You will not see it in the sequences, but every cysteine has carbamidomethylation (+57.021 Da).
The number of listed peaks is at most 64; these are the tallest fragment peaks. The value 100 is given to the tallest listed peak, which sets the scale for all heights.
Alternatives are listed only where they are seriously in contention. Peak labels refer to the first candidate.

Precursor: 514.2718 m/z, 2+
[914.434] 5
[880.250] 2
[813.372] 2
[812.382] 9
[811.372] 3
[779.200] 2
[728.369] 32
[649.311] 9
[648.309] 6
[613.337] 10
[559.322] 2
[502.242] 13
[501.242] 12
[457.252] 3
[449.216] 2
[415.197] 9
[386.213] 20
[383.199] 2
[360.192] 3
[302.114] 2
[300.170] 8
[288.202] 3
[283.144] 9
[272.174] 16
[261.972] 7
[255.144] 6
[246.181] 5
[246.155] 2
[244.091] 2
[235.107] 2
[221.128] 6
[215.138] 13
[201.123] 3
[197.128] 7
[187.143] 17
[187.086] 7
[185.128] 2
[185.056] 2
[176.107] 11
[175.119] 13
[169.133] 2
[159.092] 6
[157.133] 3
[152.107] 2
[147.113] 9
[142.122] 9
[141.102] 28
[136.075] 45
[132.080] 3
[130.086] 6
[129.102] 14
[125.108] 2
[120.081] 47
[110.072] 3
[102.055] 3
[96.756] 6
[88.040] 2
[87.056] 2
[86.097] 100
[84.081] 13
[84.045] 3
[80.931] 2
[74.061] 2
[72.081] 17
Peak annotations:
ion	m/z
immonium V	72.081
immonium Q-NH3	84.045
immonium L/I	86.097
immonium D	88.040
immonium W	159.092
y1	175.119
y2-NH3	255.144
y2	272.174
b2	300.170
y3-NH3	383.199
b3	415.197
y8-NH3++	449.216
y4	457.252
y6	613.337
y7	728.369
Best match: LWDVGGQPR (99%)
PTMs: none
Formula: C46H70N14O13
Monoisotopic mass: 1026.5247 Da
Mass error: +4.2 ppm
Cleavages seen: 5 of 8
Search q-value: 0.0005
Protein match: Uncharacterized protein (TRIADDRAFT_19675, B3RIA8)
Neutral mass: 1026.529 Da

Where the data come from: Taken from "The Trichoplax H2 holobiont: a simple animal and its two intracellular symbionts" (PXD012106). The sample analysed here came from Trichoplax sp. H2. Sample conditions: material: whole animals. Digestion protease: trypsin. The instrument in this experiment was Q Exactive; ions were fragmented by HCD.